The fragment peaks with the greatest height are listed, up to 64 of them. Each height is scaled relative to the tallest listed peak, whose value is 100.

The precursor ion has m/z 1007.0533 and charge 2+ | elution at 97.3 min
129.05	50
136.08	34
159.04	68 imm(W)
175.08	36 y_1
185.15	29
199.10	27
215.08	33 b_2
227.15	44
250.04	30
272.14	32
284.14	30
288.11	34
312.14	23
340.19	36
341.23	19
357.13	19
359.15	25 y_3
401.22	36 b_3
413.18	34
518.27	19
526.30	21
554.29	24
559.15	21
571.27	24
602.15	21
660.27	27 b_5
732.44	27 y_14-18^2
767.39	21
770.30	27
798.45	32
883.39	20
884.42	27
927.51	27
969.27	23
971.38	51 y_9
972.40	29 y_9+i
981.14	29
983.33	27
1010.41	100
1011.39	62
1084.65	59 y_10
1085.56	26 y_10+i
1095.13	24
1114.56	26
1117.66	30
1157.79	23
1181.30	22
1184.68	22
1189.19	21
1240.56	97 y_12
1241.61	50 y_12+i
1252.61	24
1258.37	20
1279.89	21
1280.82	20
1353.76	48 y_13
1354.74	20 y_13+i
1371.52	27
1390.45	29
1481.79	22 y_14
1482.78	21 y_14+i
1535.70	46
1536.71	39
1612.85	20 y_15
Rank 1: TLWMQLGVINEQAAVLAR
ID confidence: 0.99
Calculated monoisotopic mass: 2012.0877 Da; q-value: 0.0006; Measured neutral mass: 2012.092 Da

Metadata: Proteolysis: trypsin. Note that the data were acquired on Orbitrap Fusion with HCD fragmentation. The fragment scans are low resolution (about ±0.5 m/z).